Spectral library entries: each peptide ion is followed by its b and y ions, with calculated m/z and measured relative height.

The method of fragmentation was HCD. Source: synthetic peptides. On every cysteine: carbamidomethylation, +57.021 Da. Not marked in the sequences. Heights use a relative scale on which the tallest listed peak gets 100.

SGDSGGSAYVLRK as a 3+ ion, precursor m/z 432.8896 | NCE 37
145.061 82 b2
147.113 5 y1
258.187 3 y4^2
260.088 24 b3
303.214 18 y2
339.719 12 y5^2
347.120 1 b4
375.237 8 y6^2
404.141 1 b5
416.298 54 y3
418.753 8 y7^2
447.264 8 y8^2
461.163 3 b6
475.775 9 y9^2
515.366 85 y4
519.291 6 y10^2
548.195 1 b7
678.430 100 y5
749.467 52 y6
836.499 28 y7
893.520 25 y8
950.542 28 y9
1037.574 5 y10

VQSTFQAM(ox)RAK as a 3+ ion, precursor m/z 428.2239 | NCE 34
147.113 34 y1
218.150 14 y2
228.134 46 b2
360.695 15 y6^2
374.251 19 y3
434.229 72 y7^2
484.753 30 y8^2
521.286 36 y4
528.269 55 y9^2
592.324 100 y5
720.382 58 y6
867.451 32 y7

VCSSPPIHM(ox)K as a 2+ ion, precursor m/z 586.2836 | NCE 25
147.113 4 y1
260.106 75 b2
294.148 9 y2
347.138 12 b3
369.702 4 y6^2
413.218 1 y7^2
431.207 12 y3
434.170 12 b4
456.734 4 y8^2
531.223 2 b5
536.749 58 y9^2
544.291 1 y4
641.344 9 y5
738.397 73 y6
741.360 4 b7
825.429 21 y7
878.419 7 b8
912.461 100 y8
1025.454 2 b9
1072.491 4 y9

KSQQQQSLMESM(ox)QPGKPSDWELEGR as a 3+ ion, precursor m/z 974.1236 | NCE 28
175.119 8 y1
232.140 12 y2
361.183 5 y3
474.267 8 y4
600.310 6 b5
608.801 6 y10^2
685.839 38 y12^2
728.369 6 b6
789.389 29 y6
823.386 8 y14^2
852.888 4 b15^2
866.902 9 y15^2
928.485 16 b8
931.423 8 y16^2
996.943 9 y17^2
1053.485 9 y18^2
1059.525 12 b9
1066.491 10 b19^2
1088.501 100 y9
1097.001 8 y19^2
1188.568 11 b10
1225.060 5 y21^2
1273.617 9 y11
1280.594 5 b22^2
1370.670 36 y12
1396.634 8 y24^2
1422.635 5 b12
1550.694 12 b13

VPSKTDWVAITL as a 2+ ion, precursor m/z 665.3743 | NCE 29
132.102 11 y1
197.128 7 b2
233.150 100 y2
284.160 1 b3
346.234 6 y3
407.708 2 b7^2
412.255 2 b4
417.271 2 y4
457.243 7 b8^2
492.761 30 b9^2
513.303 2 b5
549.303 11 b10^2
599.827 13 b11^2
615.840 5 y11^2
628.330 5 b6
814.409 17 b7
913.478 23 b8
984.515 60 b9
1097.599 39 b10
1133.620 2 y10
1198.647 2 b11
1230.673 1 y11